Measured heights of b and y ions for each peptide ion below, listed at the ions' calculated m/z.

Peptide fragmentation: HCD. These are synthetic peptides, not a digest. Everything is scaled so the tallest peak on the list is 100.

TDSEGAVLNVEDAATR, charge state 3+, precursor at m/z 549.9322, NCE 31
175.119	9	y1
217.082	38	b2
276.167	5	y2
304.114	7	b3
347.204	17	y3
418.241	49	y4
433.157	5	b4
533.268	85	y5
561.215	36	b6
660.284	51	b7
662.310	100	y6
761.379	33	y7
773.368	15	b8
875.422	36	y8
887.411	12	b9
986.479	7	b10
988.506	10	y9
1087.574	5	y10

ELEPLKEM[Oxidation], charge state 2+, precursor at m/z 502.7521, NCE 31
166.053	3	y1
243.134	19	b2
295.096	4	y2
317.167	44	y5++
372.177	4	b3
423.191	25	y3
536.275	14	y4
633.328	100	y5
762.370	11	y6

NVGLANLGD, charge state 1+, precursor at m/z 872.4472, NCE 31
214.119	100	b2
271.140	89	b3
304.150	25	y3
384.224	51	b4
455.261	31	b5
489.230	17	y5
569.304	25	b6
659.336	13	y7
682.388	53	b7